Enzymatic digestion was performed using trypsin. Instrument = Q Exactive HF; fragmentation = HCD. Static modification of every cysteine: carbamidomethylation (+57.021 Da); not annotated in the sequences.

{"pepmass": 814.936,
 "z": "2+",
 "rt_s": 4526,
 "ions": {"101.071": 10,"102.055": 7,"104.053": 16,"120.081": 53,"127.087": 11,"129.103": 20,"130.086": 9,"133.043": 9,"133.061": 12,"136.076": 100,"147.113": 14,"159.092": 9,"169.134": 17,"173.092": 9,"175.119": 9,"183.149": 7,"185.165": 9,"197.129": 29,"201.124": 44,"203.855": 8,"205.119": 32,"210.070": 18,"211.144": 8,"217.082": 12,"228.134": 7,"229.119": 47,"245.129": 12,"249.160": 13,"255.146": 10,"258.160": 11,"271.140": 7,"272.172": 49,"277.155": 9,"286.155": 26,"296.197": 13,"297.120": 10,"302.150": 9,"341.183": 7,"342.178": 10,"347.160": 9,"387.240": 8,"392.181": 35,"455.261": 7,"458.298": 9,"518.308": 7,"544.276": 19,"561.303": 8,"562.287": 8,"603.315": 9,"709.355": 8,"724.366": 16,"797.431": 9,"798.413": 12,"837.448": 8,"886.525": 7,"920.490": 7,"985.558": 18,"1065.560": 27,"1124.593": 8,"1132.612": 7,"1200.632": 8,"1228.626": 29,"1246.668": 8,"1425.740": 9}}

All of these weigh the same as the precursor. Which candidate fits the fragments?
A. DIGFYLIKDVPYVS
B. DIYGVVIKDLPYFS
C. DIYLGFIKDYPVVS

C

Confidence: 99%
Fragment annotation:
m/z 205.12: y2
m/z 1124.59: y10
m/z 229.12: b2
m/z 392.18: b3
m/z 562.29: b5
m/z 709.36: b6
m/z 1065.56: b9
m/z 1228.63: b10
m/z 544.28: b5-H2O
m/z 201.12: a2
m/z 1200.63: a10
m/z 169.13: internal PV-CO
m/z 197.13: internal PV
m/z 249.16: internal IY-CO
m/z 277.16: internal IY
m/z 296.20: internal PVV
m/z 120.08: immonium F
m/z 136.08: immonium Y